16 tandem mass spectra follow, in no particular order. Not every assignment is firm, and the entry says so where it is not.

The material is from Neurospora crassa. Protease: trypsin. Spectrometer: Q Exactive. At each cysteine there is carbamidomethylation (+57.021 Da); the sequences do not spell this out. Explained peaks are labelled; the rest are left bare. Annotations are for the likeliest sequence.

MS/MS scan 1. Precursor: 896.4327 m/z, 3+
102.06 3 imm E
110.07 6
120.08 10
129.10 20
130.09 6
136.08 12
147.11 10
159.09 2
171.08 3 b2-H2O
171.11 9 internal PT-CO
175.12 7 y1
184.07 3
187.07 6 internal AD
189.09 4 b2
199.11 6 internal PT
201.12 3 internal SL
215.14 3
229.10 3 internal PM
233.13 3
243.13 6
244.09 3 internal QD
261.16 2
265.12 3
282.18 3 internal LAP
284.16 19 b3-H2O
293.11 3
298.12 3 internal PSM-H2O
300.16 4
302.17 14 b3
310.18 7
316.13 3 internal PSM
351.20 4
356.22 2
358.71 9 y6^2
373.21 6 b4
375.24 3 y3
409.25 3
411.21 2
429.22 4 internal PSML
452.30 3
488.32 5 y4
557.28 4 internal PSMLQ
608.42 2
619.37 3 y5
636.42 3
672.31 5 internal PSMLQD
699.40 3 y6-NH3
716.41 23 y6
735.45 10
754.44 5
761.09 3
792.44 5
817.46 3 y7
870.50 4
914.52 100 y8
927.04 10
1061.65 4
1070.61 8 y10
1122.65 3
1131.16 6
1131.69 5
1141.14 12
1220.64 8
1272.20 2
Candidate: TSLAPSMLQDSADNGEGVPTPMLSIR (highly likely)
Modified residues: none
Explained intensity: 58%
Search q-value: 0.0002

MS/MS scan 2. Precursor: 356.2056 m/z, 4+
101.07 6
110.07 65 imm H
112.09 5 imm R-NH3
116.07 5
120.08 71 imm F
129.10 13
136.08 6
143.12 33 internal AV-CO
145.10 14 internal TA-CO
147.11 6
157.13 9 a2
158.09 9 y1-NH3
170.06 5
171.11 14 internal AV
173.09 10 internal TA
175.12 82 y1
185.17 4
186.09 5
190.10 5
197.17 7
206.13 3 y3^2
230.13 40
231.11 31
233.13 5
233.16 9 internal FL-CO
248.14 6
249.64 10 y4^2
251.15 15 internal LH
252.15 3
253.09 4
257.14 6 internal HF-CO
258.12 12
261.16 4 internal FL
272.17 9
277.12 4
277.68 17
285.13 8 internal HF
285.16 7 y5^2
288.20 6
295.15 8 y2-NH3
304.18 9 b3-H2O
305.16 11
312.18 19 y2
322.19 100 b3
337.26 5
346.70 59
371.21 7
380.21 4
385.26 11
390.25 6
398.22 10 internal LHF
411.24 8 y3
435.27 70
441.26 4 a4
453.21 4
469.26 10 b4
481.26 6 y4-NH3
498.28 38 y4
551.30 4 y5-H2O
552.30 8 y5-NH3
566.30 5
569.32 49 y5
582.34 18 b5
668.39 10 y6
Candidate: ALHFLTAVASVHR (almost certain)
Modified residues: none
Explained intensity: 64%
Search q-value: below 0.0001

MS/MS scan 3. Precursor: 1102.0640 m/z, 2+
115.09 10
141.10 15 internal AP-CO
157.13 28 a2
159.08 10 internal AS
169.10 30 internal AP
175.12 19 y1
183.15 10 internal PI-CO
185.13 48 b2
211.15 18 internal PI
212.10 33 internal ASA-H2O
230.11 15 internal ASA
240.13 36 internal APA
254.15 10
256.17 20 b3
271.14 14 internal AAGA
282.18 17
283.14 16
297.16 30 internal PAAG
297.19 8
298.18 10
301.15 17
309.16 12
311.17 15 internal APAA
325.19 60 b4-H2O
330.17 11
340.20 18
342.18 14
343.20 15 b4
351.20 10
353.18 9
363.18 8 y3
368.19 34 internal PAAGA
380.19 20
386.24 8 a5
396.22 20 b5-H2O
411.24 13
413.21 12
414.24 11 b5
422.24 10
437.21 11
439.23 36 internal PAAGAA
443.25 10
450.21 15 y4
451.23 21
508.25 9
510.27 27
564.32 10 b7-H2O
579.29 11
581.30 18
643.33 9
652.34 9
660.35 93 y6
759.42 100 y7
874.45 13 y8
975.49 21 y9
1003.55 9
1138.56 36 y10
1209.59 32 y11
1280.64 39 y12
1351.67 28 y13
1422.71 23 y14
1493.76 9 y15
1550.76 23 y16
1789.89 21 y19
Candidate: ALASAPAAGAAAAAYTDVPISGMR (almost certain)
Modified residues: none
Explained intensity: 74%
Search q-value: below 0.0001

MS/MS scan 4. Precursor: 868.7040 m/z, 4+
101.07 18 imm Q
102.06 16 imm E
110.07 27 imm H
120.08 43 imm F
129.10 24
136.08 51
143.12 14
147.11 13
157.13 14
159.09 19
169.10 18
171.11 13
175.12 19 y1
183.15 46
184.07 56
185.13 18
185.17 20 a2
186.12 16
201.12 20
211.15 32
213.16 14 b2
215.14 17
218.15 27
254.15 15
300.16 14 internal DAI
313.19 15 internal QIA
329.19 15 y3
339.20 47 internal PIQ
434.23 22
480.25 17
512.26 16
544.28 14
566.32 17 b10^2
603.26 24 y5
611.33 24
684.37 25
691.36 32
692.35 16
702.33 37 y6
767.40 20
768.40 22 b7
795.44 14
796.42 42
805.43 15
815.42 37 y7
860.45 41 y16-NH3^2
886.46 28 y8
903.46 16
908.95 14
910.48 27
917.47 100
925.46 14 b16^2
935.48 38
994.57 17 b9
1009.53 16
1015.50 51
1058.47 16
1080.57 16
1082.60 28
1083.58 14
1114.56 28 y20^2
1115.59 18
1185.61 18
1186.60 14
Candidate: IVAHAFEIIHLM(+15.99)TDQNPIQIAVDAIVNCGPR (highly likely); or IVAHAFEIIHLMTDQNP(+15.99)IQIAVDAIVNCGPR (less likely)
These differ only in where the modification sits.
Modified residues: oxidation on M12
Explained intensity: 33%
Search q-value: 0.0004

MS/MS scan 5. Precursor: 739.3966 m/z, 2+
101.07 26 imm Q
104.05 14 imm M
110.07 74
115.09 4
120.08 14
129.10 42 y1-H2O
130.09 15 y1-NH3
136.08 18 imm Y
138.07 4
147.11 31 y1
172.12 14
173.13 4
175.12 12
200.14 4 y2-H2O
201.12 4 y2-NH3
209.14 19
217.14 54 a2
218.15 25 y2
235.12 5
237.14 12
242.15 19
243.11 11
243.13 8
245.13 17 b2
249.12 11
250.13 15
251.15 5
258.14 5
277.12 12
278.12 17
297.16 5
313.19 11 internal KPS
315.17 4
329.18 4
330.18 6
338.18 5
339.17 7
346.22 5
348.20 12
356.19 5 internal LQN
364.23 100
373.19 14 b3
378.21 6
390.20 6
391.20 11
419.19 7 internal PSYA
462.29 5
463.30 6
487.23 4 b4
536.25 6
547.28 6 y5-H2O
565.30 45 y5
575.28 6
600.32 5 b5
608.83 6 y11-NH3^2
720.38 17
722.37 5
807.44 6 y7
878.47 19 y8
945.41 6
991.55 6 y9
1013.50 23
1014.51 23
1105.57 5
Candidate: MLQNLANKPSYAK (almost certain)
Modified residues: none
Explained intensity: 42%
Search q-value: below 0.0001

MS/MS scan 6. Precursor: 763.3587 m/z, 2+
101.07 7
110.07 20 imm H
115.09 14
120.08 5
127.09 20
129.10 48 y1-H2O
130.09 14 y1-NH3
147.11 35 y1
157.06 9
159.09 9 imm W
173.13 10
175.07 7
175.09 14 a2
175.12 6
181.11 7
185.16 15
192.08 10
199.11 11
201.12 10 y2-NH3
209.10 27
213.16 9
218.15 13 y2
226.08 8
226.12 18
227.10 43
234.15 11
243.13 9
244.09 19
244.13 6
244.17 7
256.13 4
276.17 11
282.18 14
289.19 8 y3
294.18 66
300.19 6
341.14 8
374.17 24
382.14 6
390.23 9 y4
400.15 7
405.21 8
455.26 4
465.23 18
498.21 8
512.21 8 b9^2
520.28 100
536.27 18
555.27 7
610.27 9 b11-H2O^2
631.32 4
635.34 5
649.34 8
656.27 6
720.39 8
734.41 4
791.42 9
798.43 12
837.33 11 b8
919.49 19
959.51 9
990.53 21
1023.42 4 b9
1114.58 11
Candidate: AMGSTHDHWLTAAK (highly likely)
Modified residues: none
Explained intensity: 23%
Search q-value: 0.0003

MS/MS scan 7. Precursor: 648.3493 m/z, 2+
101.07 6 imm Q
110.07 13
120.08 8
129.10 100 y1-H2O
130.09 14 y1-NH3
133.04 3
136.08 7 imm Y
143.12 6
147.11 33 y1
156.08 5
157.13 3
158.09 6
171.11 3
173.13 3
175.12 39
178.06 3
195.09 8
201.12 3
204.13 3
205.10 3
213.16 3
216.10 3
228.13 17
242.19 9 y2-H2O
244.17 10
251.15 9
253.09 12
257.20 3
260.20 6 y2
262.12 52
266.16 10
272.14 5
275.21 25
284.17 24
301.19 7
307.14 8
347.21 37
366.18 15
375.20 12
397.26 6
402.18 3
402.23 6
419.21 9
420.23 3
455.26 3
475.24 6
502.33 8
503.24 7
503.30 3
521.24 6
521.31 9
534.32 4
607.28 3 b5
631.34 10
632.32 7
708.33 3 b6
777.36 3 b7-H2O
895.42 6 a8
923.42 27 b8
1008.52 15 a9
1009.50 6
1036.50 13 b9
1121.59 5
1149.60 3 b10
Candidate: SRAEYTSQLIK (almost certain)
Modified residues: none
Explained intensity: 35%
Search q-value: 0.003

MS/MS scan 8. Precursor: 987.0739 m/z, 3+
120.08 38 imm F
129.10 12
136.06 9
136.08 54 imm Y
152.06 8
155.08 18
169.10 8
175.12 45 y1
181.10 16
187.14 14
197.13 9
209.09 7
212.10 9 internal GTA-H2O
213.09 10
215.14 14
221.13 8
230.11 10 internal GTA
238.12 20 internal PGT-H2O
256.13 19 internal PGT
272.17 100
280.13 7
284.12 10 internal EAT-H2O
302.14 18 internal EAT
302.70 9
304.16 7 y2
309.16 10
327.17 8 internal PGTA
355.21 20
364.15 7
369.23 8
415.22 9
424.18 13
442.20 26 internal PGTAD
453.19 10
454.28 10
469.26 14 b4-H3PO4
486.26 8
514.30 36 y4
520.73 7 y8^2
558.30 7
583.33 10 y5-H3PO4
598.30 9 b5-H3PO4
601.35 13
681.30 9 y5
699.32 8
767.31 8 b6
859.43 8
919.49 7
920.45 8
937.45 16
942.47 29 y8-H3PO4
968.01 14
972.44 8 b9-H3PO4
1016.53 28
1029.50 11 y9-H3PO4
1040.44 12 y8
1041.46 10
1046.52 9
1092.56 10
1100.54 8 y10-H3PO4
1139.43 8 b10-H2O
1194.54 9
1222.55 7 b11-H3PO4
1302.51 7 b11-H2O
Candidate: RTQT(+79.97)EATSDSYPGTADASPFDS(+79.97)PLER (about even); or RT(+79.97)QTEATSDSYPGTADASPFDS(+79.97)PLER (less likely)
These differ only in where the modification sits.

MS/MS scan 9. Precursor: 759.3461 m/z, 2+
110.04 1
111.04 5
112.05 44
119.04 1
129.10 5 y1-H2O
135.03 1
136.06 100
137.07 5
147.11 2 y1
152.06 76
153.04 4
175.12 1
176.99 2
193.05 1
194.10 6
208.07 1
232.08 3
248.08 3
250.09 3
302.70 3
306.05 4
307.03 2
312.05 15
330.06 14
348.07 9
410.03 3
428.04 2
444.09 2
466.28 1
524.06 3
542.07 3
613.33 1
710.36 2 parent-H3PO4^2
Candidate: KAASTNGS(+79.97)DSSATLK (less likely); or KAASTNGSDS(+79.97)SATLK (less likely); or KAASTNGSDSS(+79.97)ATLK (less likely); or KAAS(+79.97)TNGSDSSATLK (less likely)
These differ only in where the modification sits.

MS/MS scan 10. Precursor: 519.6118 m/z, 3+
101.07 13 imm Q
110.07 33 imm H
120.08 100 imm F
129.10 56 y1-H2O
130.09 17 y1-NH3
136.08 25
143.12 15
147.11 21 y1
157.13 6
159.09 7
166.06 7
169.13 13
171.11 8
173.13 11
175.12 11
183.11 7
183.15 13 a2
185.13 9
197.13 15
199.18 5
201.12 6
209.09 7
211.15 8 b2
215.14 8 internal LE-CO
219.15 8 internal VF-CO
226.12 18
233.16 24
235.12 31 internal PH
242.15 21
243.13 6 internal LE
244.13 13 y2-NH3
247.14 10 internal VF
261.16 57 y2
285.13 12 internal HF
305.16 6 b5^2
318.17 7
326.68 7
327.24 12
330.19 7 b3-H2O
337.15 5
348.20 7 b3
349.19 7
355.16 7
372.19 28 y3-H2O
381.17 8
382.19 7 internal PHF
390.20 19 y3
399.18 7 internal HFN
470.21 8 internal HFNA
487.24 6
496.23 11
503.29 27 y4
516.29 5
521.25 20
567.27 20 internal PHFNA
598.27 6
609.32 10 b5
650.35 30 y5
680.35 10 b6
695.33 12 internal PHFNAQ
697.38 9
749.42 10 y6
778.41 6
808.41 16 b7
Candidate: IPHFNAQVFLENK (almost certain)
Modified residues: none
Explained intensity: 65%
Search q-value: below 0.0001

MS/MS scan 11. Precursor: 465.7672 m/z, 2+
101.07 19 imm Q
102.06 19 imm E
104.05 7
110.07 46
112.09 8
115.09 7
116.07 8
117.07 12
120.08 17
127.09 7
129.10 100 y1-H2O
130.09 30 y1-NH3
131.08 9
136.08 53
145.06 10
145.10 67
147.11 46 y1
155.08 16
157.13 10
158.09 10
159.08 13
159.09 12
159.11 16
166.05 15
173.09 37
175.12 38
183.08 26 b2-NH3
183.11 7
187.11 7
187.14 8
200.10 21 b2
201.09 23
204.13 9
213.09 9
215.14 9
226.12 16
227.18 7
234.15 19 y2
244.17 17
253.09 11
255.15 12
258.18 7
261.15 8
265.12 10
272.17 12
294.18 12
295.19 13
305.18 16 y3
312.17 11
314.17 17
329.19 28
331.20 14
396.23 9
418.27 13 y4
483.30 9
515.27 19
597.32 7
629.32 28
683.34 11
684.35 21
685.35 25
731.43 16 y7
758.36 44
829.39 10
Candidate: AQAEILASK (almost certain)
Modified residues: none
Explained intensity: 27%
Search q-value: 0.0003

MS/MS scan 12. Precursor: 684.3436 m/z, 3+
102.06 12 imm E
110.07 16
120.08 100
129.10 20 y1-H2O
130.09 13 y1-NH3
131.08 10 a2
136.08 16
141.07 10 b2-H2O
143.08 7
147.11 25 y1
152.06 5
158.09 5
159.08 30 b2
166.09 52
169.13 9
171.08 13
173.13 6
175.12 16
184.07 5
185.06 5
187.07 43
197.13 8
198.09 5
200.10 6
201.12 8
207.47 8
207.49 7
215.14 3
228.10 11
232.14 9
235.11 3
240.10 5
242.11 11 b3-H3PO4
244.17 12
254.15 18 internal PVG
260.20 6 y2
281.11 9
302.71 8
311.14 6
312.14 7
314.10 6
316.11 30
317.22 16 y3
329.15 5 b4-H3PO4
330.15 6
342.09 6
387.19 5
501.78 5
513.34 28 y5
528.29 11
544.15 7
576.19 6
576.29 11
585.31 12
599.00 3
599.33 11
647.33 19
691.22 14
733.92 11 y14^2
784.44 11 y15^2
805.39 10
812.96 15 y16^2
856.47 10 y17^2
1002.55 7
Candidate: TGT(+79.97)SGTGENRPVSTIPVGLK (more likely than not); or TGTS(+79.97)GTGENRPVSTIPVGLK (less likely); or T(+79.97)GTSGTGENRPVSTIPVGLK (less likely)
These differ only in where the modification sits.

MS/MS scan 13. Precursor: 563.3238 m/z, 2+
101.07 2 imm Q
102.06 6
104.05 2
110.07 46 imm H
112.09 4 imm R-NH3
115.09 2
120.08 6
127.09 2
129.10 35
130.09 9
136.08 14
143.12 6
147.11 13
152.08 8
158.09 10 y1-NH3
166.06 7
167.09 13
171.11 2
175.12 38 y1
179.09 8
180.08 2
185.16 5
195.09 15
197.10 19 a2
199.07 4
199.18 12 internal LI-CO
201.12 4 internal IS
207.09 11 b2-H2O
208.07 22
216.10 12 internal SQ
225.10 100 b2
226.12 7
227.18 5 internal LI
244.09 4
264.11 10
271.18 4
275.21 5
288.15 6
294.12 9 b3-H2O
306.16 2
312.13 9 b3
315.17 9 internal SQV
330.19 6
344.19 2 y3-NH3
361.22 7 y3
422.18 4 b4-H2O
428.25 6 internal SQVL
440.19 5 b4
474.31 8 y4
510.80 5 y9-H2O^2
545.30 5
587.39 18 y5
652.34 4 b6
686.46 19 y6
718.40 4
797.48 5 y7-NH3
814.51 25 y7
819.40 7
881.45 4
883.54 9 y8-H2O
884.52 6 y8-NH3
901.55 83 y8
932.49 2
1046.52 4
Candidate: SHSQVLISVR (almost certain)
Modified residues: none
Explained intensity: 66%
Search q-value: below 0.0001

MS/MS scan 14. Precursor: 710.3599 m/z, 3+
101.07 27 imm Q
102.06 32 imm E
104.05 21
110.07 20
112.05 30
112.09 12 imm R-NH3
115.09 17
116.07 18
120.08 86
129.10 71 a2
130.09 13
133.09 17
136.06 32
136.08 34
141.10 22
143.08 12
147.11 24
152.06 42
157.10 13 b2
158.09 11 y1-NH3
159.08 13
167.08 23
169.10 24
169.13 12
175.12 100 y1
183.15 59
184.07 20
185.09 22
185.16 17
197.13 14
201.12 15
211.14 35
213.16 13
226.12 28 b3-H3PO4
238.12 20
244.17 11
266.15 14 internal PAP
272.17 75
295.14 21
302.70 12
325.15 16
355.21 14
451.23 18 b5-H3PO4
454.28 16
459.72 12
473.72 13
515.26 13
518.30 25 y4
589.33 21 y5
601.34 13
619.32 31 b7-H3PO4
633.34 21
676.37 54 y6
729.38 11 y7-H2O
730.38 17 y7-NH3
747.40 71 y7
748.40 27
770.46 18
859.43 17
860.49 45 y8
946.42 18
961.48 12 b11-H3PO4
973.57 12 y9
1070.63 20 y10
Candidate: GVS(+79.97)PQPAPSASPLLASATIER (highly likely)
Modified residues: phosphorylation on S3
Explained intensity: 39%
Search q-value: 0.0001

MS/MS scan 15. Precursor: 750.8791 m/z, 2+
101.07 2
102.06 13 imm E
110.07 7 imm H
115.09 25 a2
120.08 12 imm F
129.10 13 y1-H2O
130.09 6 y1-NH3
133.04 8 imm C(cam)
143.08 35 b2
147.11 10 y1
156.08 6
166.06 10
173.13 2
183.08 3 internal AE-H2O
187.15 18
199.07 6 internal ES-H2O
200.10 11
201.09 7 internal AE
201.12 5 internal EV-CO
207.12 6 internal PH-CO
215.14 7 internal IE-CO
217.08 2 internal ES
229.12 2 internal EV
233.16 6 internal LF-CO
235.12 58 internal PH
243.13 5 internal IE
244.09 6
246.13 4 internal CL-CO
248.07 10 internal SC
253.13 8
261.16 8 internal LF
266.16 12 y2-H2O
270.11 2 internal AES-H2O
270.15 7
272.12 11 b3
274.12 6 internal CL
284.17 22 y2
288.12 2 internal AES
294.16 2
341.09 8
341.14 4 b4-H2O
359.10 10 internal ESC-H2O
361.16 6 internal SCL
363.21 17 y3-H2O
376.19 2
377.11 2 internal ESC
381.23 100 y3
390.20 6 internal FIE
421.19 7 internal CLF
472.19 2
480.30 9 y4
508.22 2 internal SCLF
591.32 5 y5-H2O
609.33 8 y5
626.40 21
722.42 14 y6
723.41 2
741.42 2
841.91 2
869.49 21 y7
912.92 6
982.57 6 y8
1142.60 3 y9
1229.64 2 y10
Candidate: AAESCLFIEVPHK (almost certain)
Modified residues: only the fixed ones
Explained intensity: 82%
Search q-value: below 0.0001

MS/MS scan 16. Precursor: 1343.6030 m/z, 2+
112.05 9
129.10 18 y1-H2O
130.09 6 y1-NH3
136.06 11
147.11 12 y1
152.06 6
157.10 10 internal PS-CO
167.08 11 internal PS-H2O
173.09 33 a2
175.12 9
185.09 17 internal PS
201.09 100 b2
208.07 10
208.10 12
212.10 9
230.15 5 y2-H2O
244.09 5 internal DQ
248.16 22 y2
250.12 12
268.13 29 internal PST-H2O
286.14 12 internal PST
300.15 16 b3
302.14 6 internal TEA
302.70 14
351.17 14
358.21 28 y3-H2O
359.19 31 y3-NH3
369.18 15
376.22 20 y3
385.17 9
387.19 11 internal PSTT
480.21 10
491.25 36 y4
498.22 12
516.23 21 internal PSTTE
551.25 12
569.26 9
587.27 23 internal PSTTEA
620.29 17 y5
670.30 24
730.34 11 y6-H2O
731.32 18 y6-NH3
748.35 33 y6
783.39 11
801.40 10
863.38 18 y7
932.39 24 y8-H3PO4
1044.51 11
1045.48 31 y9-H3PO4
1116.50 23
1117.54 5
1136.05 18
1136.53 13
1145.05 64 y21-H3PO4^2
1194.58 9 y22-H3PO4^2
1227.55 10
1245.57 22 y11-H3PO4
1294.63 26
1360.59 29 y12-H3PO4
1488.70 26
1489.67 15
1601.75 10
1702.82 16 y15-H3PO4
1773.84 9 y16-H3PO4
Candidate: AEVPSTTEATLKDEALS(+79.97)DQEDQTK (almost certain)
Modified residues: phosphorylation on S17
Explained intensity: 67%